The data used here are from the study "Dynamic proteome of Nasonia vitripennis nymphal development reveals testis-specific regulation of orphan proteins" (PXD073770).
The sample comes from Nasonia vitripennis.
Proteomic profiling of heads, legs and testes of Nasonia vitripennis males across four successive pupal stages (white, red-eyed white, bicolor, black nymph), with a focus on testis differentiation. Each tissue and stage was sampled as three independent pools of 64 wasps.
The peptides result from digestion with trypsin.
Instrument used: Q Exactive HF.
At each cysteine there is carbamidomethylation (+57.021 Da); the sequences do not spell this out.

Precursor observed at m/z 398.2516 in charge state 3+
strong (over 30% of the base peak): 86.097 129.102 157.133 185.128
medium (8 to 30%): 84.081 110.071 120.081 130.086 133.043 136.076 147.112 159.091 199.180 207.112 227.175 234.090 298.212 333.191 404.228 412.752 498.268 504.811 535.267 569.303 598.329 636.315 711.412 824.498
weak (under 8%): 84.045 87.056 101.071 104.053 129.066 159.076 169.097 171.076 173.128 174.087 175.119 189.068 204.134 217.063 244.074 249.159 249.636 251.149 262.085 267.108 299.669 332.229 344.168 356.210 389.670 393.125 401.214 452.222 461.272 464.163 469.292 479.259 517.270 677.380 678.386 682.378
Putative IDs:
1) AIALIIHEGKK 0.99
Formula: C55H97N15O14 | Calculated mass: 1191.7339 Da | Error: -0.8 ppm | Share of listed intensity explained: 65% | Bond coverage: 8 of 10 | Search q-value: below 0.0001 | Neutral mass: 1191.733 Da | Residues the ladder does not order: A1-I2, G9-K10
Fragment assignments: 84.045 (Imm-E-H2O); 84.081 (Imm-K-NH3); 86.097 (Imm-L/I); 110.071 (Imm-H); 129.102 (y1-H2O); 130.086 (y1-NH3); 147.112 (y1); 157.133 (a2); 185.128 (b2); 199.180 (LI-CO internal); 227.175 (LI internal); 251.149 (IH internal); 267.108 (HE internal); 298.212 (IAL internal); 299.669 (y5 2+); 332.229 (y3); 356.210 (y6 2+); 412.752 (y7 2+); 452.222 (HEGK internal); 461.272 (y4); 469.292 (y8 2+); 504.811 (y9 2+); 598.329 (y5); 711.412 (y6); 824.498 (y7)